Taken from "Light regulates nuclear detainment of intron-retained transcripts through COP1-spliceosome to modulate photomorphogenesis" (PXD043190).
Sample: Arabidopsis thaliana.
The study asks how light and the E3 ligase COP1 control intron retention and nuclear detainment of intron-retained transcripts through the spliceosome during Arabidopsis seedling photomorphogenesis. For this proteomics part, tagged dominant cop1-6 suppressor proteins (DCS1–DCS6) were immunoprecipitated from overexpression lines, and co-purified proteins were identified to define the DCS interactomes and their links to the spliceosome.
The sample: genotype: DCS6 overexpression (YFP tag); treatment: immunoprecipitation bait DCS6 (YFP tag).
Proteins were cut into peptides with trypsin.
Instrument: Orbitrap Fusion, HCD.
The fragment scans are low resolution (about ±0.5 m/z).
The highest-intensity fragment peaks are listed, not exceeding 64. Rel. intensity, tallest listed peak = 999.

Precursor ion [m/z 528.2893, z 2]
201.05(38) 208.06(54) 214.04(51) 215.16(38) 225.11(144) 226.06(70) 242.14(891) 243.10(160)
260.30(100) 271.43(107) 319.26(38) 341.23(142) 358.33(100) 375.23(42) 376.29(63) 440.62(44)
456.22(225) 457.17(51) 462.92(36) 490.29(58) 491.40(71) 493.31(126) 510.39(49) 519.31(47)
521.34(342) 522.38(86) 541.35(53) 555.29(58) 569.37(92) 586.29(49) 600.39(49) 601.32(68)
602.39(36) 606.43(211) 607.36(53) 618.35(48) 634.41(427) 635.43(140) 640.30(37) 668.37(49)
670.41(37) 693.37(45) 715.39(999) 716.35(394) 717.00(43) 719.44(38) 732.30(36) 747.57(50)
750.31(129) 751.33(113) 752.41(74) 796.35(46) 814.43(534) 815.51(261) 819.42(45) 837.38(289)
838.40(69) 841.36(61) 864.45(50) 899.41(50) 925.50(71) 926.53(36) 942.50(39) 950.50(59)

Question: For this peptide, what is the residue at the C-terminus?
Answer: Lysine (K)

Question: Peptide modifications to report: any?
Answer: The answer is no.

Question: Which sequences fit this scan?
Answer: LQVPQDDIK
ID confidence: very high

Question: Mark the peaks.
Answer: y2 (260.30), y3 (375.23), y4 (490.29), y5 (618.35), y6 (715.39), y6 2+ (358.33), y7 (814.43), y8 (942.50), b2 (242.14), b3 (341.23), b7 (796.35), y5-H2O (600.39), y5-NH3 (601.32), y8-NH3 (925.50), b2-NH3 (225.11), p-H2O 2+ (519.31), y6 iso1 (716.35), y7 iso1 (815.51), y8-NH3 iso1 (926.53)

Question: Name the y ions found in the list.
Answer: y2, y3, y4, y5, y6, y7 and y8.